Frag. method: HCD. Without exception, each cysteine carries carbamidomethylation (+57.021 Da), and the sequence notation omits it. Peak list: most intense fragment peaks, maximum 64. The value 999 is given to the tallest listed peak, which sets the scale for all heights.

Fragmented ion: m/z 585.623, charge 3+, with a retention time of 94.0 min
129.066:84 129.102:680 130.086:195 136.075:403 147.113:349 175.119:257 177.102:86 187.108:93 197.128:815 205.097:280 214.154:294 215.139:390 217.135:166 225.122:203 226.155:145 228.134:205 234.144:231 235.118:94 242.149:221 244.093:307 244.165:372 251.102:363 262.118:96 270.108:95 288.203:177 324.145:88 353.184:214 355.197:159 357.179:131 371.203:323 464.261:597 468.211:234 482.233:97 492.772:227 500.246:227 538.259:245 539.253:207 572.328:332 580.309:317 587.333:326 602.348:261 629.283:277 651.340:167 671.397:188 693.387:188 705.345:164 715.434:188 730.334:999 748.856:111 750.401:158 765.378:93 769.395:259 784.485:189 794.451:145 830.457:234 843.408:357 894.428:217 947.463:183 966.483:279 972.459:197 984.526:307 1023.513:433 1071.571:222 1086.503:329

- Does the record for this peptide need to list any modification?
  The answer is no.

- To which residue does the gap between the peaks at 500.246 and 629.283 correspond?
  The residue mass of glutamate (E) is 129.043, which matches the gap of 129.037.

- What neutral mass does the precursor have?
  The calculation (m/z − 1.00728) × 3 returns 1753.847 Da.

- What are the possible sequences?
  {"QLQDALNELTEEHSK": "99%"}

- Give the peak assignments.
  {"730.334": "y6", "129.102": "y1-H2O", "147.113": "y1", "1086.503": "y9", "371.203": "y3", "214.154": "a2", "629.283": "y5", "538.259": "b5-H2O", "468.211": "b4-NH3", "234.144": "y2", "500.246": "y4", "242.149": "b2", "894.428": "b8-H2O", "353.184": "b3-NH3", "225.122": "b2-NH3", "972.459": "y8", "130.086": "y1-NH3", "651.340": "b6-H2O", "482.233": "y4-H2O", "177.102": "y3-H2O++"}

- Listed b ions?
  b2.

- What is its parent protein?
  Nuclear mitotic apparatus protein 1 (NUMA1, Q14980), residues 336 to 350.

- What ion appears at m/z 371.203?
  Identity of m/z 371.203: y3 - the last 3 residues (HSK), charge 1+.